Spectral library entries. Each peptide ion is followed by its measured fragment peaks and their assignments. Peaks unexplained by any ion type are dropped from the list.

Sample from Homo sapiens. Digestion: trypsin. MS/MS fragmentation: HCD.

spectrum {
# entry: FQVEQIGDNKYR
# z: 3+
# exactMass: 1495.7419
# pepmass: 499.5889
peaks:
101.071	8 (imm. Q)
102.055	5 (imm. E)
120.081	100 (imm. F)
136.076	6 (imm. Y)
158.093	2 (y1-NH3)
175.119	12 (y1)
259.107	4 (b2-NH3)
276.134	8 (b2)
338.181	4 (y2)
357.178	6 (int(QVE))
371.193	4 (int(EQI))
376.688	3 (y6++)
488.751	5 (y8-NH3++)
552.778	2 (y9-H2O++)
580.323	6 (y4)
695.353	3 (y5)
735.347	2 (y6-NH3)
752.370	18 (y6)
865.455	7 (y7)
976.495	3 (y8-NH3)
993.512	4 (y8)
}
Confidence in the match: almost certain, 99%

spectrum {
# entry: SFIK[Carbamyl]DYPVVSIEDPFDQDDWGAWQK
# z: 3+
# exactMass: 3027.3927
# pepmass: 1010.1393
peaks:
213.088	9 (int(DP))
215.140	12 (int(IE-CO))
217.134	45 (int(PF-CO))
235.108	49 (b2)
243.134	13 (int(IE))
244.095	12 (int(DQ))
245.130	16 (int(PF))
257.162	23 (y2-H2O)
258.145	46 (y2-NH3)
275.173	35 (y2)
287.138	9 (int(K[Carbamyl]D))
296.197	24 (int(PVV))
315.145	33 (int(WQ))
348.193	16 (b3)
360.156	66 (int(DPF))
383.232	12 (int(PVVS))
450.199	16 (int(K[Carbamyl]DY))
461.253	67 (y3)
488.217	31 (int(PFDQ))
532.290	27 (y4)
589.312	100 (y5)
617.299	15 (b5-NH3)
634.315	26 (b5)
718.271	51 (int(PFDQDD))
746.834	44 (y12++)
775.392	87 (y6)
780.360	37 (b6-NH3)
797.382	61 (b6)
890.419	42 (y7)
993.498	34 (b8)
1005.442	45 (y8)
1116.486	15 (y9-NH3)
1133.509	34 (y9)
1248.525	61 (y10)
1395.595	33 (y11)
1492.664	85 (y12)
1493.659	85 (y12 iso1)
1607.663	13 (y13)
}
Confidence in the match: highly likely, 90%
Next best: [Carbamyl]-SFIKDYPVVSIEDPFDQDDWGAWQK [less likely, 10%]